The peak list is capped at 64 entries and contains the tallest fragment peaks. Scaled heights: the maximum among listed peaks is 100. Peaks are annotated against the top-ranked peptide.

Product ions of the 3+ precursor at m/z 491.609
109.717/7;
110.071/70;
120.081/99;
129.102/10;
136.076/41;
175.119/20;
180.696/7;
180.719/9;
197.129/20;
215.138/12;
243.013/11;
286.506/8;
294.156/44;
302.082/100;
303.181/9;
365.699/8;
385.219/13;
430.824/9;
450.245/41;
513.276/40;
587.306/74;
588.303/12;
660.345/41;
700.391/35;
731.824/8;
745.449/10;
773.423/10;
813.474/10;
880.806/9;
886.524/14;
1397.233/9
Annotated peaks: 110.071: immonium H; 120.081: immonium F; 175.119: y1; 294.156: y4++; 303.181: y2; 385.219: b3; 450.245: y3; 513.276: b4; 587.306: y4; 660.345: b5; 700.391: y5; 773.423: b6; 813.474: y6; 886.524: b7
Match: RLDQFLIHFQR, probability 0.99
Modified residues: none | Formula: C68H105N21O16 | Cleavages seen: 8 of 10 | Precursor neutral mass: 1471.805 Da

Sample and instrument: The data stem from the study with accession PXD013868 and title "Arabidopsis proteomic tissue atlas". Sample organism: Arabidopsis thaliana. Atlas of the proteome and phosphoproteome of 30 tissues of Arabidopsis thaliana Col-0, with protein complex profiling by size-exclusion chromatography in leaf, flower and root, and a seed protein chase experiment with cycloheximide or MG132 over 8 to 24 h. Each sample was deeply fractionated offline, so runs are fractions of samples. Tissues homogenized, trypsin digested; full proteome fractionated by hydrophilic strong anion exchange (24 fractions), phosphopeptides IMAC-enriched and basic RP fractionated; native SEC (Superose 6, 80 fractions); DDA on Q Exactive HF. Sample details: strain: Columbia-0; genotype: wild type. For digestion, trypsin was used. Fragmentation: HCD; instrument: Q Exactive HF.